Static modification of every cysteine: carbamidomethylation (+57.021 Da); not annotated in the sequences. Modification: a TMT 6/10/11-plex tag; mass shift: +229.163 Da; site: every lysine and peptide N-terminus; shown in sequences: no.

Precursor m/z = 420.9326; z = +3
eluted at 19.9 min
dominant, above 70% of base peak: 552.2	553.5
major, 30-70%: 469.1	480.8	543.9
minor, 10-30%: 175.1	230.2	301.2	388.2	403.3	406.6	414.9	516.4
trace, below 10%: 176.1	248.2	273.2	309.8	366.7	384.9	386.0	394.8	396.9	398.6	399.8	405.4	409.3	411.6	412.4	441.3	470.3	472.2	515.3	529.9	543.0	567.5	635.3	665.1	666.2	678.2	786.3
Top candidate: APAPYKR
Certainty: 0.90
Modified residues: only the fixed ones
Molecular formula: C53[13C]8H99N13[15N]2O13
Monoisotopic mass: 1259.7756 Da
Precursor mass error: +0.3 ppm
Intensity explained: 39%
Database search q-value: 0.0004
Source protein: E3 ubiquitin-protein ligase HECW2 (Hecw2, Q6I6G8)
Position in protein: 1191-1197
Taxon: Mus musculus
Annotation:
- b6++, 543.9
- y6++, 480.8
- b3, 469.1
- b1, 301.2
- y4-NH3++ or y4-H2O++, 388.2
- y1, 175.1
- precursor-H2O+++, 414.9
- y4++, 396.9
- a1, 273.2
- b3 M+1, 470.3
- a3, 441.3

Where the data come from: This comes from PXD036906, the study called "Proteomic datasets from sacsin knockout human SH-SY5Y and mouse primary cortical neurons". The sample analysed here came from Mus musculus. Proteolysis was carried out with trypsin. Spectra were acquired by CID fragmentation. Fragment masses are of low resolution, good to about 0.5 m/z.